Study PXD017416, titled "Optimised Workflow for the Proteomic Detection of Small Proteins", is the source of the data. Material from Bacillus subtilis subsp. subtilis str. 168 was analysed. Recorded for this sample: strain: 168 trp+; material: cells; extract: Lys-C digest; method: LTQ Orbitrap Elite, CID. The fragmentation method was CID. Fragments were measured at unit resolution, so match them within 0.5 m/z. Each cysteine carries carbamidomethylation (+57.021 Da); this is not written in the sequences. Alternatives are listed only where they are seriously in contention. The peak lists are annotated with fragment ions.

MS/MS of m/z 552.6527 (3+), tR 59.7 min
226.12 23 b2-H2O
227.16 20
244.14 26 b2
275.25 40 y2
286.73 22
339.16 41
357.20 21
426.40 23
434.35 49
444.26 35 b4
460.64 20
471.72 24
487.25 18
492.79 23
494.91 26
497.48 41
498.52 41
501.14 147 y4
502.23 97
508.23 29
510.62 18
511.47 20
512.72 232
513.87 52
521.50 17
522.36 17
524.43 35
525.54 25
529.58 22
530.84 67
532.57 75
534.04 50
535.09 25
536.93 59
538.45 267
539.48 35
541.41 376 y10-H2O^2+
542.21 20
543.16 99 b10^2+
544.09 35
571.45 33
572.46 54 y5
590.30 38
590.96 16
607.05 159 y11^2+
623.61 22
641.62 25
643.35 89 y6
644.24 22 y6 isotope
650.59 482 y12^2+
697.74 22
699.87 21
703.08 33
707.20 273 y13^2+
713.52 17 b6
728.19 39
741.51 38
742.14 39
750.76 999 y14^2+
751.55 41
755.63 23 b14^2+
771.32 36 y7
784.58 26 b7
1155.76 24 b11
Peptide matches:
1. (carb)-ISLSIRATQAAPEKK: very likely, 85%
Matched intensity: 60% | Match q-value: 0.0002 | From protein: General stress protein 13 (yugI, P80870) | Organism: Bacillus subtilis